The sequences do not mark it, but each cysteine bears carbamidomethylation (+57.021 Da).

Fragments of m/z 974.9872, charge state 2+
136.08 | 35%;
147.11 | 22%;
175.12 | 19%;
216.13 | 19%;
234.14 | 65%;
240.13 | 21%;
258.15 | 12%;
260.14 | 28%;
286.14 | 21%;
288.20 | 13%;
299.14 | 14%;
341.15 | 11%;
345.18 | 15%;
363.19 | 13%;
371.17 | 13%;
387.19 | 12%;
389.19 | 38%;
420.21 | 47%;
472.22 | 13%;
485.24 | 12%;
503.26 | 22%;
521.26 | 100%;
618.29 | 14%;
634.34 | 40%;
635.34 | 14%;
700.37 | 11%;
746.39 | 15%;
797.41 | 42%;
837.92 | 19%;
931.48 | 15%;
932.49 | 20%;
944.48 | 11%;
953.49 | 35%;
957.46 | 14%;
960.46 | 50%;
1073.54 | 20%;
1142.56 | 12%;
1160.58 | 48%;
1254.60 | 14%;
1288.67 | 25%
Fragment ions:
- 147.11: y1+
- 234.14: y2+
- 363.19: y3+
- 420.21: y4+
- 521.26: y5+
- 634.34: y6+
- 797.41: y7+
- 960.46: y8+
- 1073.54: y9+
- 1160.58: y10+
- 260.14: b2+
- 389.19: b3+
- 618.29: b5+
- 216.13: y2-H2O+
- 345.18: y3-H2O+
- 1142.56: y10-H2O+
- 371.17: b3-H2O+
- 472.22: b4-H2O+
- 240.13: int(KE-H2O)
- 258.15: int(KE)
- 136.08: immonium Y
Sequence: MKETQK(+43.01)SIYYITGESK (secure)
Mass error: -0.7 ppm | Matched intensity: 68% | Backbone bonds with an ion: 13 of 15 | Source protein: Heat shock protein HSP 90-beta (HSP90AB1, P08238) | Location: 476-491 | Taxon: Homo sapiens | Observed mass: 1947.960 Da | Order not shown by the fragments: M1-K2, T4-Q5

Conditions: Sample species: Homo sapiens. The study proposes a Null-Test strategy based on random matching to check whether peptide identification algorithms in shotgun proteomics tend to make mistakes or over-fit, validating target-decoy FDR estimation. A single human shotgun proteomics run is provided as test data. Experimental condition: method: shotgun proteomics, Q Exactive. Digest: trypsin. Peptides were fragmented with HCD.